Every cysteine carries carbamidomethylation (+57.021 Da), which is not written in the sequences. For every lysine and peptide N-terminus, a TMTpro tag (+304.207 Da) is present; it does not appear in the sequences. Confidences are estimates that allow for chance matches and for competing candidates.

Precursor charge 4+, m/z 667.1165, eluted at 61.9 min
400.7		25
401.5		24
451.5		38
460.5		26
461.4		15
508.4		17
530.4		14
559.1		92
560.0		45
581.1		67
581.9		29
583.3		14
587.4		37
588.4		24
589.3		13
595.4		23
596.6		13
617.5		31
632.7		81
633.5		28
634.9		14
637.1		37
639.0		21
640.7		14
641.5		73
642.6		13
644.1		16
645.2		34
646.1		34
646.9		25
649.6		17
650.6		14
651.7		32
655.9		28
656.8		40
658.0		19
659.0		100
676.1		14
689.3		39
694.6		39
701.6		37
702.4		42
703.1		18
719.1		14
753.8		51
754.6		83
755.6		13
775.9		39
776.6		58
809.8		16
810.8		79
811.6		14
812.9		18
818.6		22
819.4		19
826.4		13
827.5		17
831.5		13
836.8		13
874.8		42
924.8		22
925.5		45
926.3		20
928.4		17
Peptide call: QGAASVTQLEIM[Oxidation]PKPGEER [99%]
Molecular formula: C102[13C]14H195N27[15N]4O37S
Monoisotopic mass: 2664.4402 Da
Source protein: Glutamate synthase [NADPH] small chain (gltD, A0A5P2B851)
Location: 304-322
Species: Streptomyces venezuelae
Precursor neutral mass: 2664.437 Da
Order not fixed by the main ion series: Q1-V6, T7-L9, I11-M12, P13-K14, P15-R19
What each peak is:
mz,ion
587.4,y5
689.3,y9 2+
753.8,y10 2+
818.6,b6
581.1,b9 2+
775.9,b12 2+

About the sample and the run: Sample origin: Streptomyces venezuelae. Peptides were generated by digestion with trypsin. How were the spectra acquired? On Orbitrap Eclipse, using CID. Expect fragment mass errors of up to 0.5 m/z.